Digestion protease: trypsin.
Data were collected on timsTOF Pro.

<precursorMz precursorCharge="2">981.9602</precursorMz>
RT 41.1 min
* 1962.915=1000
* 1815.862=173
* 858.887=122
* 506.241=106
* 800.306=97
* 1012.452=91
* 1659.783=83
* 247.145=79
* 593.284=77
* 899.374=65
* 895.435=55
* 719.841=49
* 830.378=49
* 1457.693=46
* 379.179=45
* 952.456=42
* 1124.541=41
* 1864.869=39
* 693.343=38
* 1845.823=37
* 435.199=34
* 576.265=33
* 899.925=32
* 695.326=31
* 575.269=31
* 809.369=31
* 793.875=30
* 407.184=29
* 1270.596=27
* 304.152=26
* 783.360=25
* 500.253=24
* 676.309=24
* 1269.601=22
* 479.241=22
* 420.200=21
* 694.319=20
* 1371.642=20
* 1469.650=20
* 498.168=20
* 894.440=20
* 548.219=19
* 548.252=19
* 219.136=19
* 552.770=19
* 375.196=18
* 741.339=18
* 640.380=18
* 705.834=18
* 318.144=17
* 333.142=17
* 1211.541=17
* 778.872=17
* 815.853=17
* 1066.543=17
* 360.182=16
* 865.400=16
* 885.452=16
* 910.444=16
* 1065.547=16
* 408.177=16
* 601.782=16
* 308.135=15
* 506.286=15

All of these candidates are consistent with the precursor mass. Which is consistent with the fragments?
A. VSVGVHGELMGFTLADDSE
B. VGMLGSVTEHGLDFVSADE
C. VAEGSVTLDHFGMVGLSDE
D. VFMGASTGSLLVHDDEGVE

The answer is D, VFMGASTGSLLVHDDEGVE. Matched b and y ion counts: 2 for A, 2 for B, 1 for C and 16 for D.

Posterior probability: 99%
Fragment ions: [(247.145, "b2"), (304.152, "y3"), (333.142, "int(STGS)"), (435.199, "b4"), (506.241, "b5"), (548.219, "y5"), (575.269, "b6-H2O"), (593.284, "b6"), (676.309, "b7-H2O"), (694.319, "b7"), (800.306, "y7"), (830.378, "b16 2+"), (858.887, "b17 2+"), (899.374, "y8"), (1012.452, "y9"), (1269.601, "y12"), (1270.596, "y12 isotope"), (1457.693, "y14"), (1659.783, "b16"), (1815.862, "b18"), (1845.823, "y18-H2O"), (1962.915, "precursor")]